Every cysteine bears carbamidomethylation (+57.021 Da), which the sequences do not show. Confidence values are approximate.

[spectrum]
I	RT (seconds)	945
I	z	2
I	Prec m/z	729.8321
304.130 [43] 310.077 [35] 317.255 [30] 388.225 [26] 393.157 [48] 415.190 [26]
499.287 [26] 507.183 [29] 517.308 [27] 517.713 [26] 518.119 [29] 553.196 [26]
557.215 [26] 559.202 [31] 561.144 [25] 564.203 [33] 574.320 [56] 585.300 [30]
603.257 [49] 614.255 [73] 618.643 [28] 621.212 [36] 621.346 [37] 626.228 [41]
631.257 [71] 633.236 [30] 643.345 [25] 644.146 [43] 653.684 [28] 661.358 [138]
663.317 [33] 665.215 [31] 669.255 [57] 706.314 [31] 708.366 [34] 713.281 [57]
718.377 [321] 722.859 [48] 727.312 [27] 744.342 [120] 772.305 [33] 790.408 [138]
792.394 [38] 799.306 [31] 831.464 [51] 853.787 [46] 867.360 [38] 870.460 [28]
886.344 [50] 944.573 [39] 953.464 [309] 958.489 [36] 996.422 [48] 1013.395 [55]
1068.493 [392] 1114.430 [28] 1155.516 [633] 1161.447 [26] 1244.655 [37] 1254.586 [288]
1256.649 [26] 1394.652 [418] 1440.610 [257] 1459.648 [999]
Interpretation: GM[+15.9949]VSDYESGAEGLK
Probability: 0.99
Mods: oxidation on M2
Molecular formula: C60H95N15O25S
Calculated mass: 1457.6344 Da
Precursor mass error: +10.4 ppm
Observed mass: 1457.650 Da
Order not fixed by the main ion series: G1-M2, E11-K14
Fragment assignments: 517.308 [y5], 574.320 [y6], 661.358 [y7], 790.408 [y8], 953.464 [y9], 1068.493 [y10], 1155.516 [y11], 1254.586 [y12], 304.130 [b3], 669.255 [b6], 1013.395 [b10], 499.287 [y5-H2O], 643.345 [y7-H2O]

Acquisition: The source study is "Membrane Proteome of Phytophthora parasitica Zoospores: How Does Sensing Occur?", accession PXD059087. Derived from Phytophthora nicotianae. Flagella and cell bodies separated, membrane proteins enriched (Mem-PER kit), SDS-PAGE gel bands trypsin-digested, C18 desalted; nanoElute C18 Aurora column, timsTOF Pro, positive DDA-PASEF, PEAKS label-free quantification. Experimental condition: material: zoospore flagella membrane fraction; time: zoospore stage; medium: V8 liquid medium, then 2% water agar for 7 days, zoospores released in water; extract: membrane-enriched (Mem-PER), SDS-PAGE gel band in-gel tryptic digest. Digestion protease: trypsin. Spectra were acquired on timsTOF Pro.